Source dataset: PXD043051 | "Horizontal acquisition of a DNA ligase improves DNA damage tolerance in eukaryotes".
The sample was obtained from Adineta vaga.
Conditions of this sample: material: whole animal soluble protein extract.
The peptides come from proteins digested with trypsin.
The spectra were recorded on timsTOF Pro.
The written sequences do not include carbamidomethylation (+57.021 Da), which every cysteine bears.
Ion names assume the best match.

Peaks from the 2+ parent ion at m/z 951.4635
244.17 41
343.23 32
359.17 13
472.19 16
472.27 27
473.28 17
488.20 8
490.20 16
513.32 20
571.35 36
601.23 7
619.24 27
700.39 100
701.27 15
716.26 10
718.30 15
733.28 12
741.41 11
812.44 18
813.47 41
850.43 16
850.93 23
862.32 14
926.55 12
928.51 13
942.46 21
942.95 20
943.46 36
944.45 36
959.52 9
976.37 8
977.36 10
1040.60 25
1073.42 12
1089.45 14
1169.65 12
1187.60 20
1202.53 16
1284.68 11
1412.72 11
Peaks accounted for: 244.17 = y2, 343.23 = y3, 472.27 = y4, 571.35 = y5, 700.39 = y6, 813.47 = y7, 926.55 = y8, 1040.60 = y9, 1169.65 = y10, 1412.72 = y12, 850.43 = y15²⁺, 490.20 = b5, 619.24 = b6, 733.28 = b7, 862.32 = b8, 976.37 = b9, 1089.45 = b10, 1202.53 = b11, 472.19 = b5-H2O, 601.23 = b6-H2O, 716.26 = b7-NH3, 942.46 = precursor-H2O²⁺, 942.95 = precursor-NH3²⁺, 850.93 = y15²⁺ M+1
Assignment: AMASEENENLIEVEVPK
Est. probability: 99%
Modifications: none
Theoretical neutral mass: 1900.9088 Da
Mass error: +1.9 ppm
Share of listed intensity explained: 68%
Bond coverage: 12 of 16
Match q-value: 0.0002
Peptide ends: one end was not made by the enzyme
Residues the ladder does not order: A1-M2, A3-E5, P16-K17